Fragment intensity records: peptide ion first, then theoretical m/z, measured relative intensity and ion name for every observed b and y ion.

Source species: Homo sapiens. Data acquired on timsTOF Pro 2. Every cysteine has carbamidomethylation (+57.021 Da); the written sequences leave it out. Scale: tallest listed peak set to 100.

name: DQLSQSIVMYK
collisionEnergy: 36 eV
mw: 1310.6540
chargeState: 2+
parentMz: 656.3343
productMz: [244.093,357.177,441.217,540.285,740.401,868.460,955.492,1068.576]
h: [33,15,17,14,100,23,32,24]
assignment: ["b2","b3","y3","y4","y6","y7","y8","y9"]

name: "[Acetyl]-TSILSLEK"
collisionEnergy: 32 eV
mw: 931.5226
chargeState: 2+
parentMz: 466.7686
productMz: [276.155,389.239,476.271,589.356,702.440]
h: [80,45,100,71,89]
assignment: ["y2","y3","y4","y5","y6"]

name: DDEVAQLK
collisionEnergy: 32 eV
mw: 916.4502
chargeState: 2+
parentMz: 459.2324
productMz: [231.061,260.197,360.104,388.255,459.172,459.293,558.361,687.404,802.430]
h: [74,27,100,41,91,67,44,32,59]
assignment: ["b2","y2","b3","y3","b4","y4","y5","y6","y7"]

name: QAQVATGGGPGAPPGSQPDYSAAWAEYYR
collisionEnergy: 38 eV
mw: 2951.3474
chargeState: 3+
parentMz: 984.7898
productMz: [328.162,427.230,498.267,501.246,599.315,630.288,701.325,713.358,746.331,770.379,810.360,887.405,924.453,958.442,979.439,995.490,1029.479,1092.543,1116.511,1149.016,1263.570,1394.601,1461.708,1491.654]
h: [42,81,68,38,44,36,84,25,72,61,72,64,55,54,100,63,34,18,19,73,34,31,53,36]
assignment: ["b3","b4","b5","y3","b6","y4","y5","b8","y12(2+)","b9","y13(2+)","y6","b11","y7","y17(2+)","b12","y8","b13","y9","y22(2+)","y25(2+)","y11","b17","y12"]

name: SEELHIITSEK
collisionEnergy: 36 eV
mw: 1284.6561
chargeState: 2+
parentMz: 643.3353
productMz: [346.124,577.319,596.267,690.403,709.352,827.462,923.483,1069.589]
h: [25,100,41,85,37,66,52,32]
assignment: ["b3","y5","b5","y6","b6","y7","b8","y9"]

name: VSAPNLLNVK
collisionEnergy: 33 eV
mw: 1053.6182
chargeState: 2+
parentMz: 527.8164
productMz: [246.181,360.224,473.308,582.325,586.392,700.435,797.488,868.525,955.557]
h: [100,99,96,83,100,35,72,76,87]
assignment: ["y2","y3","y4","b6","y5","y6","y7","y8","y9"]

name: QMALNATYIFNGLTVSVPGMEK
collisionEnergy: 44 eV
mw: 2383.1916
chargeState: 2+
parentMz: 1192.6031
productMz: [561.270,660.339,730.355,747.371,947.487,1006.503,1153.571,1378.703]
h: [99,77,28,99,65,100,83,31]
assignment: ["y5","y6","b7","y7","y9","b9","b10","y13"]

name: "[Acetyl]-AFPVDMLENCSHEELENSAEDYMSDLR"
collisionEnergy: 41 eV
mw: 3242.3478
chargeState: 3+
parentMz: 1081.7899
productMz: [358.176,490.262,572.271,621.302,703.312,715.299,784.366,816.396,851.348,899.393,969.413,1028.435,1029.433,1072.949,1108.467,1149.966,1271.029,1300.547,1336.549,1394.063,1443.597,1443.603]
h: [85,42,45,55,64,61,26,72,71,41,58,60,33,71,50,86,39,39,61,50,100,47]
assignment: ["b3","y4","b5","y5","b6","y12(2+)","y6","b7","b14(2+)","y7","y16(2+)","y8","b17(2+)","b18(2+)","b19(2+)","y19(2+)","y21(2+)","y11","y22(2+)","y23(2+)","y24(2+)","b12"]